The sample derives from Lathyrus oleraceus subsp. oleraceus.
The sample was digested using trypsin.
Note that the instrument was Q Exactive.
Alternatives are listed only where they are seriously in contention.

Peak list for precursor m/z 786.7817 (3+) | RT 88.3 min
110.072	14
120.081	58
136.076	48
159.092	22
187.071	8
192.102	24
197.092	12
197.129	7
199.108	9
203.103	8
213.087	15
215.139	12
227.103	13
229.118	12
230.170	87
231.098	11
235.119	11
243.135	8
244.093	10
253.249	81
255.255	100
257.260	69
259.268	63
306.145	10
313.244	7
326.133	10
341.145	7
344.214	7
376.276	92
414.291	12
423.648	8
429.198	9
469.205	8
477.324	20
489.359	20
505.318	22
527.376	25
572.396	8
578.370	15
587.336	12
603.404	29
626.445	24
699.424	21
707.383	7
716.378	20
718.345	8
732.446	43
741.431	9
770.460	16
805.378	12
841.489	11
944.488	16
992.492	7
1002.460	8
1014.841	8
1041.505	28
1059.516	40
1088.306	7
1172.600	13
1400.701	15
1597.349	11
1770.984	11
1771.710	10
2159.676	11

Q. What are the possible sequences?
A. (ac)-ATEENK(tmt)DLVEILENLK(tmt) (prob. 99%)

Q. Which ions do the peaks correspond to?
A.
y_1: 376.276
y_2: 489.359
y_3: 603.404
y_4: 732.446
b_6: 944.488
b_7: 1059.516
b_8: 1172.600
b_10: 1400.701
b_2-H2O: 197.092
b_3-H2O: 326.133
b_7-H2O: 1041.505
NK(tmt)D internal: 587.336
ENK(tmt)D internal: 716.378
intact tag: 230.170

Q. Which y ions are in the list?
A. y1, y2, y3 and y4.

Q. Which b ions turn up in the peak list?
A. b6, b7, b8 and b10.

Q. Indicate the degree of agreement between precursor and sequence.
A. The error is +5.8 ppm relative to the theoretical m/z of 786.7771.

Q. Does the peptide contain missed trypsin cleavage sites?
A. Yes, 1; the enzyme did not cut after K6.